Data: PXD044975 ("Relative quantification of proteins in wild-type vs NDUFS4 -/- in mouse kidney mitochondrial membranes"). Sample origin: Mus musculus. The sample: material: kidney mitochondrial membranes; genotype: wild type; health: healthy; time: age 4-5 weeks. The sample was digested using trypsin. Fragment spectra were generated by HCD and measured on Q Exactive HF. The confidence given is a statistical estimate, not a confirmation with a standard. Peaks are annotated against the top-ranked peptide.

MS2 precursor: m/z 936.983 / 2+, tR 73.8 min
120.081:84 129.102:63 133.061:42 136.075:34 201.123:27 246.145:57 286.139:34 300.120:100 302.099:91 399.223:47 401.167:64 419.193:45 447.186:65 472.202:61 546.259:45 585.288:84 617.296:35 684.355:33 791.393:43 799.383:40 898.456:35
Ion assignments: 133.061 is y1 | 246.145 is y2 | 791.393 is y7 | 302.099 is b3 | 401.167 is b4 | 472.202 is b5 | 585.288 is b6 | 684.355 is b7 | 799.383 is b8 | 898.456 is b9 | 286.139 is internal-DAV | 300.120 is internal-PSD | 399.223 is internal-ALVD | 447.186 is internal-PSDF | 546.259 is internal-PSDFV | 120.081 is F immonium
Match: DDAVALVDVIAPSDFVLN, very strong, 99%
Formula: C84H133N19O29 | Bond coverage: 10 of 17 | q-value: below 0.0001 | Protein: Peroxisomal acyl-coenzyme A oxidase 3 (Acox3, Q9EPL9) | Protein positions: 635-652 | Precursor neutral mass: 1871.951 Da | Termini: one end was not made by the enzyme